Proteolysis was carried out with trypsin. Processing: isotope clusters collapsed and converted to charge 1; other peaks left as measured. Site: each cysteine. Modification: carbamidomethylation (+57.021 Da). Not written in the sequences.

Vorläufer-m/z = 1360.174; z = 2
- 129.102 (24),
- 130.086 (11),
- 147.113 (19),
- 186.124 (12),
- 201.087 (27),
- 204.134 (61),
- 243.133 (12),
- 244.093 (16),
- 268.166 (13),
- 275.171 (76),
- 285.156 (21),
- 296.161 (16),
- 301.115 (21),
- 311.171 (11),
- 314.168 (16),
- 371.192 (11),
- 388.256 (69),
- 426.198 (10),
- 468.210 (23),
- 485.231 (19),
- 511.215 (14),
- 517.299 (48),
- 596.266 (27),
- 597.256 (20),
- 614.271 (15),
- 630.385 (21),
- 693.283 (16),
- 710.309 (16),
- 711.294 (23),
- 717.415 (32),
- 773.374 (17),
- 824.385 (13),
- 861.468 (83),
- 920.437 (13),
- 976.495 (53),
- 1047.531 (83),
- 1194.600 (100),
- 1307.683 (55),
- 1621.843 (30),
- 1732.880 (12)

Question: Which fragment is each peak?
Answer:
y1 +K: 147.11
y2 +G: 204.13
y3 +A: 275.17
y4 +L: 388.26
y5 +E: 517.30
y6 +L: 630.39
y7 +S: 717.42
y9 +GS: 861.47
y10 +D: 976.50
y11 +A: 1047.53
y12 +F: 1194.60
y13 +L: 1307.68
y16 +SNL: 1621.84
b2 +EA: 201.09
b3 +I: 314.17
b4 +G: 371.19
b5 +N: 485.23
y1-H2O: 129.10
y1-NH3: 130.09
y2-H2O: 186.12
y17-NH3: 1732.88
b3-H2O: 296.16
b5-NH3: 468.21
b6-H2O: 596.27
b6-NH3: 597.26
b8-H2O: 710.31
b8-NH3: 711.29
b9-NH3: 824.39
internal LE: 243.13
internal NE: 244.09
internal IGN: 285.16
internal GNE: 301.12

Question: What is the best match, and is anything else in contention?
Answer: EAIGNEGGLEQSNLLFADGSSLELAGK
Reliability: near certain
Next best: -

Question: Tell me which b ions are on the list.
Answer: b2, b3, b4 and b5.

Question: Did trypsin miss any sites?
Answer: Missed cleavages: none.